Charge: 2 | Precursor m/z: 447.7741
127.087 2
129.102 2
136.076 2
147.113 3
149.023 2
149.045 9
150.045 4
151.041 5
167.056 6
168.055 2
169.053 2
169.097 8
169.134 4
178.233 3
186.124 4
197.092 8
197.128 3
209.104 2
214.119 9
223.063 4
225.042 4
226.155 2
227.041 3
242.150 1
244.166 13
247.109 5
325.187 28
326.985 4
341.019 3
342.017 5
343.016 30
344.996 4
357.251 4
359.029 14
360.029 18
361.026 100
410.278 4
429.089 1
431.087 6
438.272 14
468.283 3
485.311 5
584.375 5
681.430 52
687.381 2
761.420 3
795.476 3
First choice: VNPVQIPK [0.99]
Formula: C41H71N11O11
Calculated mass: 893.5335 Da
Mass error: +0.2 ppm
Bond coverage: 7 of 7
From protein: Ferritin heavy chain (Fer1HCH, A0A7E5WTY7)
Protein positions: 25-32
Species: Trichoplusia ni
Neutral mass: 893.534 Da
Residues the ladder does not order: none
Labelled peaks:
681.430 y6
325.187 int PVQ
438.272 int PVQI
244.166 y2
214.119 b2
197.092 b2-17
584.375 y5
485.311 y4
357.251 y3
186.124 a2
468.283 y4-17
147.113 y1
795.476 y7
129.102 y1-18
226.155 y2-18

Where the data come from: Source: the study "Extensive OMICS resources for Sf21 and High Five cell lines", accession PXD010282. Species listed for the study: Spodoptera frugiperda and Trichoplusia ni. Sample conditions: strain: High Five; material: cells; extract: tryptic peptides, high pH reversed-phase prefractionated; method: MaxQuant Andromeda peak list, HCD FTMS. The peptides come from proteins digested with trypsin. Fragment peaks have been charge-reduced to 1+ wherever their charge could be determined.